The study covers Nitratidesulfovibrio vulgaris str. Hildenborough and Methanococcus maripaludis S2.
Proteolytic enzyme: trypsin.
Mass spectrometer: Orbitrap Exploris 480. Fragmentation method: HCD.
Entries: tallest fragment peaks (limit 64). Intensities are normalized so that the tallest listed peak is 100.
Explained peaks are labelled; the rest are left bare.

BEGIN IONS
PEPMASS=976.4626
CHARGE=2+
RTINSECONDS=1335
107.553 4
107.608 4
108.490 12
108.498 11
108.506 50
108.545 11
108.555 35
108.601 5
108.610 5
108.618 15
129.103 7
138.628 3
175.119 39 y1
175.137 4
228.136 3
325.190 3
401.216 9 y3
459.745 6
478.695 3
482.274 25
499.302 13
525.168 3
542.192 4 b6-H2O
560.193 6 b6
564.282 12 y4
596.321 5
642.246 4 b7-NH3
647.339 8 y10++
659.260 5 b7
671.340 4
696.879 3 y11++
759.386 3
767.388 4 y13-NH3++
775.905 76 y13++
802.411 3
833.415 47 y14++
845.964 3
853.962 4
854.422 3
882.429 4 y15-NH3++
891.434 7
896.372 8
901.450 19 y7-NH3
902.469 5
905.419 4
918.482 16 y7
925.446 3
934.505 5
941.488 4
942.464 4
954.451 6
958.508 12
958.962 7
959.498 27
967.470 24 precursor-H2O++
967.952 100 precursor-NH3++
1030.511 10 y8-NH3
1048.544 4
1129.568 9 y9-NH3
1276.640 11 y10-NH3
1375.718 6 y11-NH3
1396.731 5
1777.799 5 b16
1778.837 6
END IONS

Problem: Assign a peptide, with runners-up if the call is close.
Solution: {"NGDDSAVFVEPTRYPER": "confident"}

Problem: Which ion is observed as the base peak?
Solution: The signal at m/z 967.952 corresponds to precursor-NH3++, namely the whole peptide after loss of ammonia.